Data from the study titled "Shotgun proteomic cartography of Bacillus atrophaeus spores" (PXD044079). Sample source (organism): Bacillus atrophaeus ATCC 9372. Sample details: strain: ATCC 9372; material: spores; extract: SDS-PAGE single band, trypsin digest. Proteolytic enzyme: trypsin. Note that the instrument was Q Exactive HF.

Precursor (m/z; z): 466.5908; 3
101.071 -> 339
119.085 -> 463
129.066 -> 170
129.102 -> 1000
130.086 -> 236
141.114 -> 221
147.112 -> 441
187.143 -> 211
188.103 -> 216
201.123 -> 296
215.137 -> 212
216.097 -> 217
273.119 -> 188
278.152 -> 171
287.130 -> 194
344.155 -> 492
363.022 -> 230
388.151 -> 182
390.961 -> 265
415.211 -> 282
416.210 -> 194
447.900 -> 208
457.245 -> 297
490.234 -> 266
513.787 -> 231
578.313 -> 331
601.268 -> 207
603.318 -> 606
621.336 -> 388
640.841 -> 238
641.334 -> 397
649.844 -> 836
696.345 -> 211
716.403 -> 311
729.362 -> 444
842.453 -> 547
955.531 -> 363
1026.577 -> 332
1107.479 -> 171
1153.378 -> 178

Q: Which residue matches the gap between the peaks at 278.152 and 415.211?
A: Gap: 137.059 | Match: histidine (H) | Residue mass: 137.059

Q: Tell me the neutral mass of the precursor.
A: Neutral mass: 1396.751 Da; formula: (m/z − 1.00728) × 3.

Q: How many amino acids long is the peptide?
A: The peptide is 13 residues long.

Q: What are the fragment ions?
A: 147.11 y1 +K, 278.15 y2 +M, 415.21 y3 +H, 601.27 y5 +AD, 729.36 y6 +K, 842.45 y7 +I, 955.53 y8 +I, 1026.58 y9 +A, 513.79 y9++, 621.34 y11++ +SQ, 649.84 y12++ +G, 130.09 y1-NH3, 640.84 y12-H2O++, 641.33 y12-NH3++, 129.10 a2, 188.10 internal-SQ-CO, 216.10 internal-SQ, 273.12 internal-GSQ, 344.16 internal-GSQA, 101.07 Q immonium

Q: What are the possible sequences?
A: VGSQAIIKADHMK, near certain

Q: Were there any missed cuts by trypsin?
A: Missed cleavages: 1; C-terminal to K8.

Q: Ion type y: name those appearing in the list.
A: y1, y2, y3, y5, y6, y7, y8, y9, y11 and y12.

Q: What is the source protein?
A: DUF1541 domain-containing protein (BATR1942_16685, A0ABN3ZDQ4), residues 63 to 75.